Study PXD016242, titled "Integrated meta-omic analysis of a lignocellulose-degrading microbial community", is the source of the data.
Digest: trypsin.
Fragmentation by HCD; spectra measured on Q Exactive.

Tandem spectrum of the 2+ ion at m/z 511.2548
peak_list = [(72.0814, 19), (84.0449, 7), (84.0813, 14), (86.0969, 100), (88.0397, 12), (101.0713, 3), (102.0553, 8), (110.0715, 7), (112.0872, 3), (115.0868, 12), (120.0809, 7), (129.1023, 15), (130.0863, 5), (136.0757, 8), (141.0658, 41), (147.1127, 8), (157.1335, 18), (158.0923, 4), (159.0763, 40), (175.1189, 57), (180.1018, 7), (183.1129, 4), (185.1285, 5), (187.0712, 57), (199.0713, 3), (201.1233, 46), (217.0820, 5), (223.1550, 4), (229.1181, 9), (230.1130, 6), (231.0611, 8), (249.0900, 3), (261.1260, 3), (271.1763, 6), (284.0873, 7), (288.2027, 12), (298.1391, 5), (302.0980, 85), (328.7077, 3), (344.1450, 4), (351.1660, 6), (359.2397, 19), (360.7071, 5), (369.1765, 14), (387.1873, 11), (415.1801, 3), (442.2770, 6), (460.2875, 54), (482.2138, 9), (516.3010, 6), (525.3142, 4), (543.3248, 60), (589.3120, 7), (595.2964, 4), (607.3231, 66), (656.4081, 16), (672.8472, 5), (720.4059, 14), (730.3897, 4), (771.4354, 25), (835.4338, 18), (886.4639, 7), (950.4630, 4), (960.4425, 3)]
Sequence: unidentified
Neutral mass: 1020.495 Da